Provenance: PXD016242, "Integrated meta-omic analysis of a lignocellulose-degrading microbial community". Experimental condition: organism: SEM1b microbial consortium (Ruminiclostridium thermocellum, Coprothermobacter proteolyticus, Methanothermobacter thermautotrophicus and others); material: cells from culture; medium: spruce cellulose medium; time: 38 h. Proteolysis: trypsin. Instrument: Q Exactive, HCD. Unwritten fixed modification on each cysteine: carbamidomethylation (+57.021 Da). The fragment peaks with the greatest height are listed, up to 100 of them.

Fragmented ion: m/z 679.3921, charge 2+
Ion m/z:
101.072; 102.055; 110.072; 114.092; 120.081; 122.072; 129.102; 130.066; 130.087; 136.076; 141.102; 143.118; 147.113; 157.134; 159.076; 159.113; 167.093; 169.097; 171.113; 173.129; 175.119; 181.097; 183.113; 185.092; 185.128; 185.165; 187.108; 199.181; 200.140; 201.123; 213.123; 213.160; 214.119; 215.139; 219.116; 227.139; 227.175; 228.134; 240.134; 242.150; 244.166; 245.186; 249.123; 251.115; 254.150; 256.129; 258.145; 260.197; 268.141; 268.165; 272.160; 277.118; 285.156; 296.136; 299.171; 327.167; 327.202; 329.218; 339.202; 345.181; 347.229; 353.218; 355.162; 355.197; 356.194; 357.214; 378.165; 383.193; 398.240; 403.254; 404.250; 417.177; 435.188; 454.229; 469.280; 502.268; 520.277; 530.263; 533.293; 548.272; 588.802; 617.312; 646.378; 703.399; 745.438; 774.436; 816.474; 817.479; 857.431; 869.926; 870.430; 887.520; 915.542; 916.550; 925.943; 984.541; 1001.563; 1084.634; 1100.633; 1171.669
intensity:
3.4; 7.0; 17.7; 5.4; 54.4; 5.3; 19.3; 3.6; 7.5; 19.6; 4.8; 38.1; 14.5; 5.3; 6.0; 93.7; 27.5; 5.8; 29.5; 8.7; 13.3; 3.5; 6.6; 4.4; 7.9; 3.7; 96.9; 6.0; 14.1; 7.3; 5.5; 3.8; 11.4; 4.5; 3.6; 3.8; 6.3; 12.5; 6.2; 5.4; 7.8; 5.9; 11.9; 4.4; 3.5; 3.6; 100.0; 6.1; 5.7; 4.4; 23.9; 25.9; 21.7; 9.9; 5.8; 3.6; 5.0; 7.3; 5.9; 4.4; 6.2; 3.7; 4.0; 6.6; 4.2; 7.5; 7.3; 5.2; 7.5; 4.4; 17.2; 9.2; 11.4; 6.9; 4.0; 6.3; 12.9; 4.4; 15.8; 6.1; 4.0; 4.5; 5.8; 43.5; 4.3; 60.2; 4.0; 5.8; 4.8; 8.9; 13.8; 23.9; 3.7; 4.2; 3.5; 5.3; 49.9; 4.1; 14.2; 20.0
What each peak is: 147.113: y1, 260.197: y2, 347.229: y3, 404.250: y4, 533.293: y5, 646.378: y6, 703.399: y7, 774.436: y8, 887.520: y9, 1001.563: y10, 1100.633: y11, 1171.669: y12, 187.108: b2, 258.145: b3, 357.214: b4, 129.102: y1-18, 130.087: y1-17, 329.218: y3-18, 984.541: y10-17, 169.097: b2-18, 240.134: b3-18, 339.202: b4-18, 454.229: b5-17, 159.113: a2, 143.118: VA-28 internal, 157.134: LA-28 internal, 171.113: VA internal, 173.129: SL-28 internal, 183.113: SL-18 internal, 185.128: LA internal, 200.140: NL-28 internal, 201.123: SL internal, 214.119: VN internal, 228.134: NL internal, 242.150: LAG internal, 285.156: AVN internal, 299.171: NLA internal, 327.202: VNL internal, 356.194: NLAG internal, 398.240: AVNL internal, 102.055: Imm-E
Proposed sequence: SVAVNLAGIEGSLK (near certain)
Molecular formula: C59H104N16O20 | Precursor mass error: +6.2 ppm | Share of listed intensity explained: 64% | Bond coverage: 12 of 13 | Source protein: Methyl-coenzyme M reductase II subunit beta (mrtB, P21111) | Taxon: Methanothermobacter thermautotrophicus | Observed mass: 1356.770 Da | Residues the ladder does not order: S1-V2